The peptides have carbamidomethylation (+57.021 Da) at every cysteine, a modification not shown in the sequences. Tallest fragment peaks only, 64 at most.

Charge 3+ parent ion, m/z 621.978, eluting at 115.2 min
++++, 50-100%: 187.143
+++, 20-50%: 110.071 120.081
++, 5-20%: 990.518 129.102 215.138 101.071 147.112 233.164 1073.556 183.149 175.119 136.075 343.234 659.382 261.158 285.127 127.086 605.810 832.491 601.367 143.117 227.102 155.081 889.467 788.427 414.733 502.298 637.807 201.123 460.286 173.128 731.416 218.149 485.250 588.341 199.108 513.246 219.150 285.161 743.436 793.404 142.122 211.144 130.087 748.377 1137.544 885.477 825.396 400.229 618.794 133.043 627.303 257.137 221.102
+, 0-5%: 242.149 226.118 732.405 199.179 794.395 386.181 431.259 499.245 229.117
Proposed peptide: TIVEFHM(ox)TTEAQATIR, probability 99%
Chemical formula: C80H130N22O27S | Intensity explained: 50% | Cleavages seen: 10 of 15 | Source protein: BPI fold-containing family B member 1 (BPIFB1, Q8TDL5) | Location: 127-142 | Species: Homo sapiens | Observed mass: 1862.912 Da | Residues the ladder does not order: T1-I2, V3-F5, A13-I15
Labelled peaks: a2 at 187.14; imm. H at 110.07; imm. F at 120.08; y9 at 990.52; b2 at 215.14; imm. Q at 101.07; y10-CH4SO at 1073.56; y1 at 175.12; y6 at 659.38; y11-CH4SO++ at 605.81; y8 at 889.47; y7 at 788.43; y11++ at 637.81; int(VE-CO) at 201.12; y4 at 460.29; y5 at 588.34; int(VEFH) at 513.25; y14-CH4SO++ at 793.40; y10 at 1137.54; y14++ at 825.40; int(VE) at 229.12

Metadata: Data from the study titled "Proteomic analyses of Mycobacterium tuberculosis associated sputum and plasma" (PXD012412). The study's record names Mycobacterium tuberculosis and Homo sapiens. Sample details: extract: FASP tryptic digest. Proteolysis: trypsin. Setup: Q Exactive, HCD.